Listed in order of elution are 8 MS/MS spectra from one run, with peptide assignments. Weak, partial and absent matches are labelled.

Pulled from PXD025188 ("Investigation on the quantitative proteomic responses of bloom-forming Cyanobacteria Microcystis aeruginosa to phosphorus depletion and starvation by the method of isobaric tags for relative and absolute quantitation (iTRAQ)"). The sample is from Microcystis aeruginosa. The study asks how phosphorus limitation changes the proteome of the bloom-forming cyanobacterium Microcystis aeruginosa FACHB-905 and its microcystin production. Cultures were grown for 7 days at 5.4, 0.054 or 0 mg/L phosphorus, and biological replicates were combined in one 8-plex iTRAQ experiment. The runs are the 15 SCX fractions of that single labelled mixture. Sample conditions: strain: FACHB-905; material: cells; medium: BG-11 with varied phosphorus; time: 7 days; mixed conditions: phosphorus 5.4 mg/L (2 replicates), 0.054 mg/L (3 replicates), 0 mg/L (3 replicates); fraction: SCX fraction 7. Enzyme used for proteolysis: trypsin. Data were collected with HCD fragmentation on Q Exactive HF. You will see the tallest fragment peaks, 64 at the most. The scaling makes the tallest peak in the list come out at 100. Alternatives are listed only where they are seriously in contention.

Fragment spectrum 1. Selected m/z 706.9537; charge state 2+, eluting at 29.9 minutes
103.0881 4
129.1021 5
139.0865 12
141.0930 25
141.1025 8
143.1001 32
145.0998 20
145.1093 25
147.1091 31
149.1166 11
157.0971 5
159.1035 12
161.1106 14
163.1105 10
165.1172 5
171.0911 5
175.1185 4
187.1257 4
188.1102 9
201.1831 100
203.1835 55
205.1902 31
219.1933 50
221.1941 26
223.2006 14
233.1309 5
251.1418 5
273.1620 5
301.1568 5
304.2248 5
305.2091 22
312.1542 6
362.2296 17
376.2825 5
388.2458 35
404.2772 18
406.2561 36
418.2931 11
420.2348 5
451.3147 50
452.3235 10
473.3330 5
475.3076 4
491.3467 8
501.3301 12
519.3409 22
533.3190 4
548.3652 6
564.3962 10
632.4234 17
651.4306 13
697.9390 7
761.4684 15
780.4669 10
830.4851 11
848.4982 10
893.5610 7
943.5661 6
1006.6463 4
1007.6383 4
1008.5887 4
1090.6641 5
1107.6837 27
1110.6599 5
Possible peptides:
1. (+304.21)-TILESIK(+304.21) selected as M+1 - 99%
Modifications: an iTRAQ 8-plex tag on the N-terminus and an iTRAQ 8-plex tag on K7
Molecular formula: C50[13C]14H114N14[15N]2O18
Intensity explained: 27%
Residues whose order the peaks leave open: none
Peak assignments:
103.0881 4 ?
129.1021 5 ?
139.0865 12 ?
141.0930 25 ?
141.1025 8 ?
143.1001 32 ?
145.0998 20 ?
145.1093 25 ?
147.1091 31 ?
149.1166 11 ?
157.0971 5 ?
159.1035 12 ?
161.1106 14 ?
163.1105 10 ?
165.1172 5 ?
171.0911 5 ?
175.1185 4 ?
187.1257 4 ?
188.1102 9 ?
201.1831 100 ?
203.1835 55 ?
205.1902 31 ?
219.1933 50 ?
221.1941 26 ?
223.2006 14 ?
233.1309 5 ?
251.1418 5 ?
273.1620 5 ?
301.1568 5 ?
304.2248 5 ?
305.2091 22 whole tag
312.1542 6 ?
362.2296 17 ?
376.2825 5 ?
388.2458 35 ?
404.2772 18 ?
406.2561 36 b1
418.2931 11 ?
420.2348 5 ?
451.3147 50 y1
452.3235 10 ?
473.3330 5 ?
475.3076 4 ?
491.3467 8 a2
501.3301 12 b2-18
519.3409 22 b2
533.3190 4 ?
548.3652 6 ?
564.3962 10 y2
632.4234 17 b3
651.4306 13 y3
697.9390 7 prec-17^2+
761.4684 15 b4
780.4669 10 y4
830.4851 11 b5-18
848.4982 10 b5
893.5610 7 y5
943.5661 6 b6-18
1006.6463 4 y6
1007.6383 4 ?
1008.5887 4 ?
1090.6641 5 ?
1107.6837 27 ?
1110.6599 5 ?

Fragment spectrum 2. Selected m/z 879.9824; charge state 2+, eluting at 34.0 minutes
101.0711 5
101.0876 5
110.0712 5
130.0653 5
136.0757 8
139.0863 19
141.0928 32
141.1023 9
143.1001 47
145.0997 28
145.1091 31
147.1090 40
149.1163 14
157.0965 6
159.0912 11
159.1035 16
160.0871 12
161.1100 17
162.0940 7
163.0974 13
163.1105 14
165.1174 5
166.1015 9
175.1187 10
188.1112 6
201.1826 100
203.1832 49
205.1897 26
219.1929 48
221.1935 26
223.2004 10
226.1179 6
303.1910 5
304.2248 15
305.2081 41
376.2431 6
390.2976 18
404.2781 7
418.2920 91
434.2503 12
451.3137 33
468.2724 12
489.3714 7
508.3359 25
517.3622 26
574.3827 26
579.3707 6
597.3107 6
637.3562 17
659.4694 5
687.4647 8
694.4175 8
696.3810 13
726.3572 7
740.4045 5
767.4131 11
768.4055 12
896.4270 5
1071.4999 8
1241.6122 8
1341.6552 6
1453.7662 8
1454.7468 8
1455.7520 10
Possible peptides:
1. (+304.21)-LVGIGC(+57.02)C(+57.02)WGK(+304.21) selected as M+1 - 99%
Modifications: an iTRAQ 8-plex tag on the N-terminus, carbamidomethylation on C6, carbamidomethylation on C7 and an iTRAQ 8-plex tag on K10
Molecular formula: C64[13C]14H128N20[15N]2O19S2
Intensity explained: 28%
Residues whose order the peaks leave open: G5-C7
Peak assignments:
101.0711 5 ?
101.0876 5 ?
110.0712 5 ?
130.0653 5 ?
136.0757 8 ?
139.0863 19 ?
141.0928 32 ?
141.1023 9 ?
143.1001 47 ?
145.0997 28 ?
145.1091 31 ?
147.1090 40 ?
149.1163 14 ?
157.0965 6 ?
159.0912 11 immonium W
159.1035 16 ?
160.0871 12 ?
161.1100 17 ?
162.0940 7 ?
163.0974 13 ?
163.1105 14 ?
165.1174 5 ?
166.1015 9 ?
175.1187 10 ?
188.1112 6 ?
201.1826 100 ?
203.1832 49 ?
205.1897 26 ?
219.1929 48 ?
221.1935 26 ?
223.2004 10 ?
226.1179 6 ?
303.1910 5 ?
304.2248 15 ?
305.2081 41 whole tag
376.2431 6 ?
390.2976 18 a1
404.2781 7 ?
418.2920 91 b1
434.2503 12 ?
451.3137 33 y1
468.2724 12 ?
489.3714 7 a2
508.3359 25 y2
517.3622 26 b2
574.3827 26 b3
579.3707 6 ?
597.3107 6 ?
637.3562 17 ?
659.4694 5 a4
687.4647 8 b4
694.4175 8 y3
696.3810 13 ?
726.3572 7 ?
740.4045 5 ?
767.4131 11 ?
768.4055 12 ?
896.4270 5 ?
1071.4999 8 y6
1241.6122 8 y8
1341.6552 6 ?
1453.7662 8 ?
1454.7468 8 ?
1455.7520 10 ?

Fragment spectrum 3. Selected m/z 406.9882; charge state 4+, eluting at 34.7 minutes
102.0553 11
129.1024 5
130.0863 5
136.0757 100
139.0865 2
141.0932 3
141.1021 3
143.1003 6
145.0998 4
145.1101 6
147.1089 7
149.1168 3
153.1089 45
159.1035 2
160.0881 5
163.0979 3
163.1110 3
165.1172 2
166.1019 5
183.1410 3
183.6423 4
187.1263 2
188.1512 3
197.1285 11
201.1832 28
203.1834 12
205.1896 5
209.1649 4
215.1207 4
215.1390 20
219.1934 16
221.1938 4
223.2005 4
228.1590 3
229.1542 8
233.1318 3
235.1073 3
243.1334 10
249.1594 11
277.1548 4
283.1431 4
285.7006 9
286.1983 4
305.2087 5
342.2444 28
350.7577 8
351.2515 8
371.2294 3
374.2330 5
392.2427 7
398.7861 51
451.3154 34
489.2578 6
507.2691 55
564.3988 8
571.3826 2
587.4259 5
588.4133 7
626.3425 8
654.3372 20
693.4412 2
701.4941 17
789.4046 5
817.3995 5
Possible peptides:
1. (+304.21)-SDFYLELK(+304.21) selected as M+2 - 99%
Modifications: an iTRAQ 8-plex tag on the N-terminus and an iTRAQ 8-plex tag on K8
Molecular formula: C62[13C]14H119N15[15N]2O21
Intensity explained: 39%
Residues whose order the peaks leave open: none
Peak assignments:
102.0553 11 immonium E
129.1024 5 ?
130.0863 5 ?
136.0757 100 immonium Y
139.0865 2 ?
141.0932 3 ?
141.1021 3 ?
143.1003 6 ?
145.0998 4 ?
145.1101 6 ?
147.1089 7 ?
149.1168 3 ?
153.1089 45 ?
159.1035 2 ?
160.0881 5 ?
163.0979 3 ?
163.1110 3 ?
165.1172 2 ?
166.1019 5 ?
183.1410 3 ?
183.6423 4 ?
187.1263 2 ?
188.1512 3 ?
197.1285 11 ?
201.1832 28 ?
203.1834 12 ?
205.1896 5 ?
209.1649 4 ?
215.1207 4 ?
215.1390 20 ?
219.1934 16 ?
221.1938 4 ?
223.2005 4 ?
228.1590 3 ?
229.1542 8 ?
233.1318 3 ?
235.1073 3 ?
243.1334 10 ?
249.1594 11 ?
277.1548 4 ?
283.1431 4 ?
285.7006 9 ?
286.1983 4 ?
305.2087 5 whole tag
342.2444 28 ?
350.7577 8 ?
351.2515 8 ?
371.2294 3 ?
374.2330 5 ?
392.2427 7 b1
398.7861 51 ?
451.3154 34 y1
489.2578 6 b2-18
507.2691 55 b2
564.3988 8 y2
571.3826 2 ?
587.4259 5 ?
588.4133 7 ?
626.3425 8 a3
654.3372 20 b3
693.4412 2 y3
701.4941 17 ?
789.4046 5 a4
817.3995 5 b4

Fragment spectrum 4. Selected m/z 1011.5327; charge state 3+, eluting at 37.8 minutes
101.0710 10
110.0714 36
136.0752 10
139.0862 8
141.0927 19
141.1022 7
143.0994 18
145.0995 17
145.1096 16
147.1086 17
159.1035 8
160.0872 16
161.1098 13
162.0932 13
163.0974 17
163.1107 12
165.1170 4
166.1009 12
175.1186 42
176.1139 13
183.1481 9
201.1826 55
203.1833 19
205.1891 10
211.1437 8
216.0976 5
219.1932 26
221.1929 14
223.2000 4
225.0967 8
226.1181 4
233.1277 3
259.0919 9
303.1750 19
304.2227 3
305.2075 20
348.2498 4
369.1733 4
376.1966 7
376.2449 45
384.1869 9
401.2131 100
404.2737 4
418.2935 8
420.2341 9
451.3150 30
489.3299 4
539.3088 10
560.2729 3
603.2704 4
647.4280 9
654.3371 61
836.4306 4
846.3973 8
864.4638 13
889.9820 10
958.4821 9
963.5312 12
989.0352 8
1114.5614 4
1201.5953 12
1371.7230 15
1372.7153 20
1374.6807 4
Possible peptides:
1. (+304.21)-AYDPIVSQSGLSHGLSGVIIESDPER selected as M+2 - 90%
Modifications: an iTRAQ 8-plex tag on the N-terminus
Molecular formula: C125[13C]7H212N35[15N]O45
Intensity explained: 47%
Residues whose order the peaks leave open: P4-I5, S7-H13, G14-L15, G17-V18, I19-E21, S22-D23, P24-E25
Peak assignments:
101.0710 10 immonium Q
110.0714 36 immonium H
136.0752 10 immonium Y
139.0862 8 ?
141.0927 19 ?
141.1022 7 ?
143.0994 18 ?
145.0995 17 ?
145.1096 16 ?
147.1086 17 ?
159.1035 8 ?
160.0872 16 ?
161.1098 13 ?
162.0932 13 ?
163.0974 17 ?
163.1107 12 ?
165.1170 4 ?
166.1009 12 ?
175.1186 42 y1
176.1139 13 ?
183.1481 9 internal PI-28
201.1826 55 ?
203.1833 19 ?
205.1891 10 ?
211.1437 8 internal PI
216.0976 5 internal SQ
219.1932 26 ?
221.1929 14 ?
223.2000 4 ?
225.0967 8 internal SH
226.1181 4 ?
233.1277 3 ?
259.0919 9 ?
303.1750 19 ?
304.2227 3 ?
305.2075 20 ?
348.2498 4 a1
369.1733 4 ?
376.1966 7 ?
376.2449 45 b1
384.1869 9 y3-17
401.2131 100 y3
404.2737 4 ?
418.2935 8 ?
420.2341 9 ?
451.3150 30 ?
489.3299 4 ?
539.3088 10 b2
560.2729 3 ?
603.2704 4 y5
647.4280 9 ?
654.3371 61 b3
836.4306 4 ?
846.3973 8 ?
864.4638 13 b5
889.9820 10 ?
958.4821 9 y8
963.5312 12 b6
989.0352 8 ?
1114.5614 4 y10
1201.5953 12 y11
1371.7230 15 y13
1372.7153 20 y13 13C
1374.6807 4 ?

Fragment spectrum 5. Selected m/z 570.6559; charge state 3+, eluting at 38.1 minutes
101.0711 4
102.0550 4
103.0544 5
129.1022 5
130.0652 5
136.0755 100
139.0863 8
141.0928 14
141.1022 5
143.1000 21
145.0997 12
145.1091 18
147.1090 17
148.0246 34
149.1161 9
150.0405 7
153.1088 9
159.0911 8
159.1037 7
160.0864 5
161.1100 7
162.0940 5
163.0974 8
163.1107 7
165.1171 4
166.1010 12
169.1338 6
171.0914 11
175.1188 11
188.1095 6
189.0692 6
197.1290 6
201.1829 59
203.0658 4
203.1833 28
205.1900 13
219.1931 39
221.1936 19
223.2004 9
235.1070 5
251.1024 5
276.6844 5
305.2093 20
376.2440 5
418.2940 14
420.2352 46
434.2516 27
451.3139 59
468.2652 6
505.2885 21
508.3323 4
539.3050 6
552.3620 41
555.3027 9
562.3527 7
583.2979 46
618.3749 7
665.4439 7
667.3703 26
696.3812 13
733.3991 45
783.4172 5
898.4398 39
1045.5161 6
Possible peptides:
1. (+304.21)-DYISDFLTK(+304.21) - 99%
Modifications: an iTRAQ 8-plex tag on the N-terminus and an iTRAQ 8-plex tag on K9
Molecular formula: C65[13C]14H124N16[15N]2O23
Precursor mass error: -2.2 ppm
Intensity explained: 38%
Residues whose order the peaks leave open: none
Peak assignments:
101.0711 4 ?
102.0550 4 ?
103.0544 5 ?
129.1022 5 ?
130.0652 5 ?
136.0755 100 immonium Y
139.0863 8 ?
141.0928 14 ?
141.1022 5 ?
143.1000 21 ?
145.0997 12 ?
145.1091 18 ?
147.1090 17 ?
148.0246 34 ?
149.1161 9 ?
150.0405 7 ?
153.1088 9 ?
159.0911 8 ?
159.1037 7 ?
160.0864 5 ?
161.1100 7 ?
162.0940 5 ?
163.0974 8 ?
163.1107 7 ?
165.1171 4 ?
166.1010 12 ?
169.1338 6 ?
171.0914 11 ?
175.1188 11 ?
188.1095 6 ?
189.0692 6 ?
197.1290 6 ?
201.1829 59 ?
203.0658 4 ?
203.1833 28 ?
205.1900 13 ?
219.1931 39 ?
221.1936 19 ?
223.2004 9 ?
235.1070 5 ?
251.1024 5 ?
276.6844 5 y2^2+
305.2093 20 whole tag
376.2440 5 ?
418.2940 14 ?
420.2352 46 b1
434.2516 27 ?
451.3139 59 y1
468.2652 6 ?
505.2885 21 ?
508.3323 4 ?
539.3050 6 ?
552.3620 41 y2
555.3027 9 a2
562.3527 7 ?
583.2979 46 b2
618.3749 7 ?
665.4439 7 y3
667.3703 26 ?
696.3812 13 b3
733.3991 45 ?
783.4172 5 b4
898.4398 39 b5
1045.5161 6 ?

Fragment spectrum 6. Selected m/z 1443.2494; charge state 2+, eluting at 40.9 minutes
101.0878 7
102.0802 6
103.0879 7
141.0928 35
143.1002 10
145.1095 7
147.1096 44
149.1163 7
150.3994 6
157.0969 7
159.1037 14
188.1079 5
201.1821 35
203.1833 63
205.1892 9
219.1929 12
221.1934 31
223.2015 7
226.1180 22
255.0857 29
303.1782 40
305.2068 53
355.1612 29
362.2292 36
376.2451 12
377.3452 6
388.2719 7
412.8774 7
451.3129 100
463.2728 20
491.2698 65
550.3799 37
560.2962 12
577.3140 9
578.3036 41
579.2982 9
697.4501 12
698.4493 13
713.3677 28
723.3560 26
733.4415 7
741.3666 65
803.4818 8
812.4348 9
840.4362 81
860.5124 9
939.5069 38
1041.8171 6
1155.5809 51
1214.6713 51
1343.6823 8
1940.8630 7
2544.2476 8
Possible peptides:
1. (+304.21)-GESYVVTDLC(+57.02)LEPQEYFVK(+304.21) selected as M+1 - 99%
Modifications: an iTRAQ 8-plex tag on the N-terminus, carbamidomethylation on C10 and an iTRAQ 8-plex tag on K19
Molecular formula: C117[13C]14H202N28[15N]2O40S
Intensity explained: 59%
Residues whose order the peaks leave open: T7-D8, L9-L11, P13-E15
Peak assignments:
101.0878 7 ?
102.0802 6 ?
103.0879 7 ?
141.0928 35 ?
143.1002 10 ?
145.1095 7 ?
147.1096 44 ?
149.1163 7 ?
150.3994 6 ?
157.0969 7 ?
159.1037 14 ?
188.1079 5 ?
201.1821 35 ?
203.1833 63 ?
205.1892 9 ?
219.1929 12 ?
221.1934 31 ?
223.2015 7 ?
226.1180 22 internal PQ
255.0857 29 ?
303.1782 40 ?
305.2068 53 ?
355.1612 29 internal EPQ
362.2292 36 b1
376.2451 12 ?
377.3452 6 ?
388.2719 7 ?
412.8774 7 ?
451.3129 100 y1
463.2728 20 a2
491.2698 65 b2
550.3799 37 y2
560.2962 12 b3-18
577.3140 9 ?
578.3036 41 b3
579.2982 9 ?
697.4501 12 y3
698.4493 13 y3 13C
713.3677 28 a4
723.3560 26 b4-18
733.4415 7 ?
741.3666 65 b4
803.4818 8 ?
812.4348 9 a5
840.4362 81 b5
860.5124 9 y4
939.5069 38 b6
1041.8171 6 ?
1155.5809 51 b8
1214.6713 51 y7
1343.6823 8 y8
1940.8630 7 ?
2544.2476 8 ?

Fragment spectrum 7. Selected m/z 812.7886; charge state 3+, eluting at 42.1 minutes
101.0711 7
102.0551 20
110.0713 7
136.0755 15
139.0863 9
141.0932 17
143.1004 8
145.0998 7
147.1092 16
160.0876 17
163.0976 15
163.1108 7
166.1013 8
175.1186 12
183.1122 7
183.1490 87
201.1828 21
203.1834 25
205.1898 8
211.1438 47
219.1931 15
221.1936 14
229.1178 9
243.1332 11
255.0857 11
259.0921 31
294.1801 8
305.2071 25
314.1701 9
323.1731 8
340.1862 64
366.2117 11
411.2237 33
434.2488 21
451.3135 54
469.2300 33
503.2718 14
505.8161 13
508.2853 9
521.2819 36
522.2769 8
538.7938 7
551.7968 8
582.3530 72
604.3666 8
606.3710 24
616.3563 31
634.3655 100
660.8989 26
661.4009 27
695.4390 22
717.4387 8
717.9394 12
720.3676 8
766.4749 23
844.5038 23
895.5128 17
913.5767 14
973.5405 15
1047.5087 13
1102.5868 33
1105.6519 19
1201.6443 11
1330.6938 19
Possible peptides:
1. (+304.21)-ESIPIEEVEPIEAIMK(+304.21) selected as M+1 - 99%
Modifications: an iTRAQ 8-plex tag on the N-terminus and an iTRAQ 8-plex tag on K16
Molecular formula: C95[13C]14H183N23[15N]2O34S
Intensity explained: 49%
Residues whose order the peaks leave open: P4-I5, P10-I11
Peak assignments:
101.0711 7 ?
102.0551 20 immonium E
110.0713 7 ?
136.0755 15 ?
139.0863 9 ?
141.0932 17 ?
143.1004 8 ?
145.0998 7 ?
147.1092 16 ?
160.0876 17 ?
163.0976 15 ?
163.1108 7 ?
166.1013 8 ?
175.1186 12 ?
183.1122 7 ?
183.1490 87 ?
201.1828 21 ?
203.1834 25 ?
205.1898 8 ?
211.1438 47 ?
219.1931 15 ?
221.1936 14 ?
229.1178 9 ?
243.1332 11 ?
255.0857 11 ?
259.0921 31 ?
294.1801 8 ?
305.2071 25 whole tag
314.1701 9 internal IEA
323.1731 8 ?
340.1862 64 internal PIE
366.2117 11 ?
411.2237 33 ?
434.2488 21 b1
451.3135 54 y1
469.2300 33 ?
503.2718 14 b2-18
505.8161 13 ?
508.2853 9 ?
521.2819 36 b2
522.2769 8 ?
538.7938 7 ?
551.7968 8 ?
582.3530 72 y2
604.3666 8 ?
606.3710 24 a3
616.3563 31 b3-18
634.3655 100 b3
660.8989 26 ?
661.4009 27 ?
695.4390 22 y3
717.4387 8 ?
717.9394 12 ?
720.3676 8 ?
766.4749 23 y4
844.5038 23 b5
895.5128 17 y5
913.5767 14 ?
973.5405 15 b6
1047.5087 13 ?
1102.5868 33 b7
1105.6519 19 y7
1201.6443 11 b8
1330.6938 19 b9

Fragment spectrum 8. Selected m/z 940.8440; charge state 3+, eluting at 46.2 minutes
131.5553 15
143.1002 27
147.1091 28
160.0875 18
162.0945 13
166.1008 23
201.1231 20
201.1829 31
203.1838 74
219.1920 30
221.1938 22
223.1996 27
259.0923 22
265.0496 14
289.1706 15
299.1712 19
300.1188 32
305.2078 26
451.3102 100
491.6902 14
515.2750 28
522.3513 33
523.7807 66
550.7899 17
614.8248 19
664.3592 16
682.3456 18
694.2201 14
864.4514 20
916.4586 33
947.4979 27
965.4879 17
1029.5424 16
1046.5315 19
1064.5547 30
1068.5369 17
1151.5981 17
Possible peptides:
1. (+304.21)-GNPEDVLAQVALLAQEESAQ(+0.98)K(+304.21) selected as M+1 - 25%
2. (+304.21)-GNPEDVLAQVALLAQEESAQK(+304.21) selected as M+2 - 20%
3. (+304.21)-GNPEDVLAQVALLAQ(+0.98)EESAQK(+304.21) selected as M+1 - 15%
Peak assignments for the first candidate:
131.5553 15 ?
143.1002 27 ?
147.1091 28 ?
160.0875 18 ?
162.0945 13 ?
166.1008 23 ?
201.1231 20 ?
201.1829 31 ?
203.1838 74 ?
219.1920 30 ?
221.1938 22 ?
223.1996 27 ?
259.0923 22 ?
265.0496 14 ?
289.1706 15 ?
299.1712 19 ?
300.1188 32 ?
305.2078 26 ?
451.3102 100 y1
491.6902 14 ?
515.2750 28 ?
522.3513 33 ?
523.7807 66 ?
550.7899 17 ?
614.8248 19 ?
664.3592 16 ?
682.3456 18 ?
694.2201 14 ?
864.4514 20 ?
916.4586 33 b6
947.4979 27 ?
965.4879 17 ?
1029.5424 16 b7
1046.5315 19 ?
1064.5547 30 ?
1068.5369 17 ?
1151.5981 17 ?